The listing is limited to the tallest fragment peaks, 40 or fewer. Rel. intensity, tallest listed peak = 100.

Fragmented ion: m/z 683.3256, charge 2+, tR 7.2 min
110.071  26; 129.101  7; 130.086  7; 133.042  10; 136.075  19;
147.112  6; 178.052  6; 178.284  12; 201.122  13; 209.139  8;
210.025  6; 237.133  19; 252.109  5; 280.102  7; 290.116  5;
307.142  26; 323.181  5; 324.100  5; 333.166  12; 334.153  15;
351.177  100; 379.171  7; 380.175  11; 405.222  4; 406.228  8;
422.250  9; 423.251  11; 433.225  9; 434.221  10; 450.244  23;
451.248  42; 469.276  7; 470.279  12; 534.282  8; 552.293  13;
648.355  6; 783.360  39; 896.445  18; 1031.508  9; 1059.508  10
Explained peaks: 783.360: b7; 307.142: y2; 136.075: immonium Y; 896.445: b8; 1059.508: b9; 133.042: immonium C(cam); 1031.508: a9; 130.086: y1-17; 129.101: y1-18; 147.112: y1; 323.181: b3-18; 290.116: y2-17
Top candidate: SPRPTEDLYC(cam)K (0.90)
PTMs: carbamidomethylation on C10
Elemental formula: C58H92N16O20S
Calculated mass: 1364.6395 Da
Precursor error: -2.1 ppm
Bond coverage: 4 of 10
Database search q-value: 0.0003
Organism: Homo sapiens
Termini: one end was not made by the enzyme
Order taken from the database: S1-D7

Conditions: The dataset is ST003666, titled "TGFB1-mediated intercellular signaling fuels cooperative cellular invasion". Organism of origin: Homo sapiens. Sample conditions: material: conditioned medium; strain: follower subpopulation. The digesting enzyme was trypsin. The instrument in this experiment was Thermo Orbitrap Fusion Lumos Tribrid; ions were fragmented by HCD.